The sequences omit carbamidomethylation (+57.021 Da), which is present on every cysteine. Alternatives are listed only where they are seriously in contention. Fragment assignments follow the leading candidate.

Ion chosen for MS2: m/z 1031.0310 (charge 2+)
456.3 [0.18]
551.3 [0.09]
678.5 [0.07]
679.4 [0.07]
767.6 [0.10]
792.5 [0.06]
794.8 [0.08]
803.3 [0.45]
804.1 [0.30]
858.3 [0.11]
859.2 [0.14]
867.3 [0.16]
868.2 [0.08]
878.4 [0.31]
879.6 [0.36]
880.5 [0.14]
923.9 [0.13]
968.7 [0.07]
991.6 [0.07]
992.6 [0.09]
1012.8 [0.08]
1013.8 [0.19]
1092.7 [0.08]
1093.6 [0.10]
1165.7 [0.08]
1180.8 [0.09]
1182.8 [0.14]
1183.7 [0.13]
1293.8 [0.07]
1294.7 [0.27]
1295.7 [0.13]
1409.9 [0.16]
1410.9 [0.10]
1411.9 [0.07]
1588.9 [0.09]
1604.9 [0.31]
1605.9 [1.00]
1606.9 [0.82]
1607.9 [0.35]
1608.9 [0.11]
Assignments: 551.3 [y5], 679.4 [y6], 792.5 [y7], 879.6 [y8], 992.6 [y9], 1093.6 [y10], 1180.8 [y11], 1294.7 [y12], 1409.9 [y13], 1605.9 [y15], 803.3 [y15^2], 923.9 [y17^2], 456.3 [b4], 767.6 [b7], 968.7 [b9], 1182.8 [b11], 1588.9 [y15-NH3], 1165.7 [b11-NH3], 880.5 [y8 13C], 1183.7 [b11 13C], 1295.7 [y12 13C], 1410.9 [y13 13C], 1606.9 [y15 13C]
What it could be:
#1 LTLQPVDNSTISLQMGTN[+0.9840]K (confidence 0.85)
#2 LTLQPVDNSTISLQ[+0.9840]MGTNK (confidence 0.05)
The doubt is over which residue is modified.
Elemental formula: C87H149N23O32S | Error: +0.7 ppm | Observed mass: 2060.047 Da | Stretches of unproven order: L1-T2, L3-Q4, P5-V6, M15-K19

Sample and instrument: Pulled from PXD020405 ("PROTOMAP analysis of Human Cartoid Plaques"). The sample was sourced from Homo sapiens. Sample conditions: material: carotid atherosclerotic plaque tissue; clinical group: carotid atherosclerosis; method: SDS-PAGE in-gel tryptic digest, label-free LC-MS/MS; fraction: gel band 14. The peptides result from digestion with trypsin. The peptide ions were fragmented by CID. Fragments were measured at unit resolution, so match them within 0.5 m/z.